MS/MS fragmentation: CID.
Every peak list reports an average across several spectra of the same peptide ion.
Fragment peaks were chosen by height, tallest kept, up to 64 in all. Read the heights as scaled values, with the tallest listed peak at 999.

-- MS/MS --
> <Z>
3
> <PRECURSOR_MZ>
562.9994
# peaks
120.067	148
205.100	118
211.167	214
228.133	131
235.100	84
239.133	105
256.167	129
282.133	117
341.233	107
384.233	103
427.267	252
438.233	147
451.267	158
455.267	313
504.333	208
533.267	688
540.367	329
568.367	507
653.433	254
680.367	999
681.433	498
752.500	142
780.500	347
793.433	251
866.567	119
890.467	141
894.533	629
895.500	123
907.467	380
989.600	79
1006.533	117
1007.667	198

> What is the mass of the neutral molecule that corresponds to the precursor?
It comes to 1685.976 Da, via (m/z − 1.00728) × 3.

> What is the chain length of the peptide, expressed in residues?
15 amino acid residues.

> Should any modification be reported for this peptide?
The answer is no.

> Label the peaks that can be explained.
533.267 [y5], 680.367 [y6], 793.433 [y7], 907.467 [y8], 1006.533 [y9], 256.167 [b2], 384.233 [b3], 455.267 [b4], 228.133 [b4(2+)], 568.367 [b5], 681.433 [b6], 341.233 [b6(2+)], 780.500 [b7], 894.533 [b8], 1007.667 [b9], 504.333 [b9(2+)], 890.467 [y8-NH3], 438.233 [b4-NH3], 989.600 [b9-H2O], 427.267 [a4], 653.433 [a6], 752.500 [a7]

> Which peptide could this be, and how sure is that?
  RVQAILVNIFGGIMR, 99%